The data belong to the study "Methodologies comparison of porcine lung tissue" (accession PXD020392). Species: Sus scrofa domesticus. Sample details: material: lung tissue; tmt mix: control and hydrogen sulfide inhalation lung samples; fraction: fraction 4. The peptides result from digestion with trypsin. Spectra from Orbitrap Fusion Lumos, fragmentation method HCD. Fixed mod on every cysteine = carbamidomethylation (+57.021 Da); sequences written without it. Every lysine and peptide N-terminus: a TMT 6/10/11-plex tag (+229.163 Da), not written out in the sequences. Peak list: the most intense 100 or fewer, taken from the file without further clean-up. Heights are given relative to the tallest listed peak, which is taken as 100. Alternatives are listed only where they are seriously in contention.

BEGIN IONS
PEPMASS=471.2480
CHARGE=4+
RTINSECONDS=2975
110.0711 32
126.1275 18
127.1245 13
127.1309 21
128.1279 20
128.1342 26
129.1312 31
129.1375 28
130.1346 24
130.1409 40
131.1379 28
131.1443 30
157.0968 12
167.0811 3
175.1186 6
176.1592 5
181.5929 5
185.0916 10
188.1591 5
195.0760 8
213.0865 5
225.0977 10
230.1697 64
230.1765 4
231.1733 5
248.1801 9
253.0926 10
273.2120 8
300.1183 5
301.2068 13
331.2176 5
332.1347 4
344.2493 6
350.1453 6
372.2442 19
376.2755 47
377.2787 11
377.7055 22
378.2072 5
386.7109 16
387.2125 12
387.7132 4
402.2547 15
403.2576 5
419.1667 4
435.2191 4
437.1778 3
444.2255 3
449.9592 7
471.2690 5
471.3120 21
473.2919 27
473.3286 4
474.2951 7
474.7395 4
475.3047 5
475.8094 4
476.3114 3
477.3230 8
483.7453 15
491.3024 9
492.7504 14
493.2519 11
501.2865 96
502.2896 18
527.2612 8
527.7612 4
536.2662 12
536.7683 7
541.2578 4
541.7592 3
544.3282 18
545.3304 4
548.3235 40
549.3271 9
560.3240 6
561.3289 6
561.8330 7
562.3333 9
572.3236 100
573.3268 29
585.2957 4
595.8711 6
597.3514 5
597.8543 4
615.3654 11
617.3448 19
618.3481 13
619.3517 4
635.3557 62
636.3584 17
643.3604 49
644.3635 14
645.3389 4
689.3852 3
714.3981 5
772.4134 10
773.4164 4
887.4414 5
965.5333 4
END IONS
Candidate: AAEAAAPSPDHSGDK
Probability: 0.99
Not ruled out: none
Mods: only the fixed ones
Molecular formula: C74[13C]8H130N20[15N]2O28
Precursor error: -0.3 ppm
Share of listed intensity explained: 86%
Bond coverage: 14 of 14
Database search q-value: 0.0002
Order taken from the database: none
Peak assignments: 572.3236 is b4; 501.2865 is b3; 230.1697 is tag ion; 635.3557 is y4; 643.3604 is b5; 376.2755 is y1; 548.3235 is y3; 130.1409 is reporter; 110.0711 is Imm-H; 129.1312 is reporter; 131.1443 is reporter; 573.3268 is b4 isotope; 129.1375 is reporter; 131.1379 is reporter; 473.2919 is a3; 128.1342 is reporter; 130.1346 is reporter; 377.7055 is y5-18^2+; 127.1309 is reporter; 128.1279 is reporter; 372.2442 is b2; 617.3448 is y4-18; 544.3282 is a4; 126.1275 is reporter; 502.2896 is b3 isotope; 636.3584 is y4 isotope; 386.7109 is y5^2+; 483.7453 is y7-18^2+; 492.7504 is y7^2+; 644.3635 is b5 isotope; 127.1245 is reporter; 301.2068 is b1; 618.3481 is y4-18 isotope; 536.2662 is y8^2+; 157.0968 is internal PS-28; 387.2125 is y5^2+ isotope; 615.3654 is a5; 493.2519 is y7^2+ isotope; 377.2787 is y1 isotope; 225.0977 is internal HS; 253.0926 is internal DH; 185.0916 is internal PS; 772.4134 is y5; 491.3024 is y2; 549.3271 is y3 isotope; 273.2120 is a1; 527.2612 is y8-18^2+; 536.7683 is y8^2+ isotope; 474.2951 is a3 isotope; 350.1453 is internal PDH; 344.2493 is a2; 213.0865 is internal PD; 231.1733 is tag ion isotope; 887.4414 is y6; 300.1183 is internal SPD; 378.2072 is y5-18^2+ isotope; 714.3981 is b6; 435.2191 is y6-18^2+; 773.4164 is y5 isotope; 619.3517 is y4-18 2nd isotope; 387.7132 is y5^2+ 2nd isotope; 545.3304 is a4 isotope; 527.7612 is y8-18^2+ isotope; 437.1778 is internal SPDH; 444.2255 is y6^2+; 167.0811 is internal PS-18